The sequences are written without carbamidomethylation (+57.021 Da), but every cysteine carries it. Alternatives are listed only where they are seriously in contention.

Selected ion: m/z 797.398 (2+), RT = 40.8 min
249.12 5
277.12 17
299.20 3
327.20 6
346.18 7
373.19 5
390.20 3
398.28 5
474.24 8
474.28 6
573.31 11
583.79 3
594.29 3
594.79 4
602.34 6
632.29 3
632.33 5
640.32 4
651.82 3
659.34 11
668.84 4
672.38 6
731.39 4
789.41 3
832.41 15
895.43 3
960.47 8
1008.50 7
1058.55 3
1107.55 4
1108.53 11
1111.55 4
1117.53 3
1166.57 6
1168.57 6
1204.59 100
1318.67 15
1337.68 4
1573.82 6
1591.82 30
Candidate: EFLPFQCVVQNGR
Posterior probability: 99%
Modified residues: only the fixed ones
Explained intensity: 59%
Protein match: CHASE2 membrane receptor (CCNA_00635, A0A0H3C5X1)
Residues: 217-229
Protein's organism: Caulobacter vibrioides
Precursor neutral mass: 1592.781 Da
Fragment annotation: 346.18 -> y3 +NGR, 474.24 -> y4 +Q, 573.31 -> y5 +V, 672.38 -> y6 +V, 832.41 -> y7 +C, 960.47 -> y8 +Q, 1204.59 -> y10 +PF, 659.34 -> y11^2 +L, 277.12 -> b2 +EF, 390.20 -> b3 +L, 594.29 -> y10-NH3^2, 249.12 -> a2, 327.20 -> internal-VVQ, 373.19 -> internal-PFQ, 632.29 -> internal-PFQCV, 594.79 -> y10-NH3^2 M+1

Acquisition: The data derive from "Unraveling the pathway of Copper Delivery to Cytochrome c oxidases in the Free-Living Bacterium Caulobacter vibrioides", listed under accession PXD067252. Sample species: Caulobacter vibrioides NA1000. Protein cleavage by trypsin. Run on timsTOF Pro.